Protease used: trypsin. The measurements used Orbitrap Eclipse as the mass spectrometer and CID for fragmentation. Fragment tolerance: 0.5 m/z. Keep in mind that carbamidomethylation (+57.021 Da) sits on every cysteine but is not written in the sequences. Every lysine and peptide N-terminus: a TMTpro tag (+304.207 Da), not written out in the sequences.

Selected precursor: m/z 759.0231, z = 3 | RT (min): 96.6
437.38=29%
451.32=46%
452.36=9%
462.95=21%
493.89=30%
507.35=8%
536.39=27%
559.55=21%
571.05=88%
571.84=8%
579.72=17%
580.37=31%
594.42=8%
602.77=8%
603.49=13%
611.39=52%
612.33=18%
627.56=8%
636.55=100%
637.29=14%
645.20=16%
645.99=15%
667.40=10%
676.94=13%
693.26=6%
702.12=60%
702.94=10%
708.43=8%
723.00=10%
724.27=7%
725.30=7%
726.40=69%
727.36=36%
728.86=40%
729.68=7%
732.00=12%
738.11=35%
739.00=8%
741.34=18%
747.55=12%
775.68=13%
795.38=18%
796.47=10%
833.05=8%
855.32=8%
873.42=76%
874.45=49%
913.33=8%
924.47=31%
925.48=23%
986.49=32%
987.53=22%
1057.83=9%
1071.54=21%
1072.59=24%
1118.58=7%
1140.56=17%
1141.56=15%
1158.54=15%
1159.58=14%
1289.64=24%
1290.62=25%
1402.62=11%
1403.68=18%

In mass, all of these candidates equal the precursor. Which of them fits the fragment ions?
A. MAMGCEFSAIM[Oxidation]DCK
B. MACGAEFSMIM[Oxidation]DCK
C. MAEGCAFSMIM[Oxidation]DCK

Best fit: B

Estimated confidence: 99%
Annotated peaks: 451.32 -> y1 | 611.39 -> y2 | 726.40 -> y3 | 873.42 -> y4 | 437.38 -> y4^2+ | 986.49 -> y5 | 493.89 -> y5^2+ | 559.55 -> y6^2+ | 602.77 -> y7^2+ | 741.34 -> y9^2+ | 507.35 -> b2 | 724.27 -> b4 | 795.38 -> b5 | 924.47 -> b6 | 1071.54 -> b7 | 536.39 -> b7^2+ | 1158.54 -> b8 | 579.72 -> b8^2+ | 1289.64 -> b9 | 645.20 -> b9^2+ | 1402.62 -> b10 | 702.12 -> b10^2+ | 833.05 -> b12^2+ | 708.43 -> y3-H2O | 732.00 -> y9-H2O^2+ | 1140.56 -> b8-H2O | 571.05 -> b8-H2O^2+ | 636.55 -> b9-H2O^2+ | 667.40 -> b3 or y8-H2O^2+ | 452.36 -> y1 M+1 | 612.33 -> y2 M+1 | 727.36 -> y3 M+1 | 796.47 -> b5 M+1 | 874.45 -> y4 M+1 | 925.48 -> b6 M+1 | 987.53 -> y5 M+1 | 1141.56 -> b8-H2O M+1 | 1159.58 -> b8 M+1